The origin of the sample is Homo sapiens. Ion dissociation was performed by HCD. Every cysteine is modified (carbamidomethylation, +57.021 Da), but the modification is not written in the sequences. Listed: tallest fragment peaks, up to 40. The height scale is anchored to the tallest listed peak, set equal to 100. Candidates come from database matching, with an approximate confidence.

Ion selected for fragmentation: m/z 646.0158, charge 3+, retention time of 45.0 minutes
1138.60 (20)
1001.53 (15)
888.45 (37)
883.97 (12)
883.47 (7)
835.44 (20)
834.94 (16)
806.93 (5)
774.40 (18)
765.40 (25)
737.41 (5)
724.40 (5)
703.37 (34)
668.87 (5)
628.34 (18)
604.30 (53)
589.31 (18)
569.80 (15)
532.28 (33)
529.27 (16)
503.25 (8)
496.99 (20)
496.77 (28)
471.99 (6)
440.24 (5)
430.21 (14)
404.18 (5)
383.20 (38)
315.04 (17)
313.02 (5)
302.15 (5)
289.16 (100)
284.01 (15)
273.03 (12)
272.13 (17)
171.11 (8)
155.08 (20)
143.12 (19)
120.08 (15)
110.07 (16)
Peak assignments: [(289.16, "y2 +NR"), (404.18, "y3 +D"), (503.25, "y4 +V"), (604.30, "y5 +T"), (703.37, "y6 +V"), (774.40, "y7 +A"), (888.45, "y8 +N"), (1001.53, "y9 +L"), (569.80, "y10^2 +H"), (668.87, "y12^2 +VV"), (834.94, "y15^2 +GFQ"), (883.47, "y16^2 +P"), (589.31, "y16^3"), (171.11, "b2 +VA"), (272.13, "y2-NH3"), (143.12, "a2"), (155.08, "internal-PG"), (302.15, "internal-PGF"), (430.21, "internal-PGFQ"), (529.27, "internal-PGFQV"), (628.34, "internal-PGFQVV"), (110.07, "imm. H"), (120.08, "imm. F"), (835.44, "y15^2 M+1"), (883.97, "y16^2 M+1")]
First choice: VAPGFQVVHLNAVTVDNR
Posterior probability: 99%
Modifications: none
Elemental formula: C86H138N26O25
Precursor mass error: -3.6 ppm
Bond coverage: 12 of 17
Source protein: Zinc finger MYND domain-containing protein 19 (ZMYND19, Q96E35)
Precursor neutral mass: 1935.026 Da
Stretches of unproven order: V1-A2, G4-Q6, N17-R18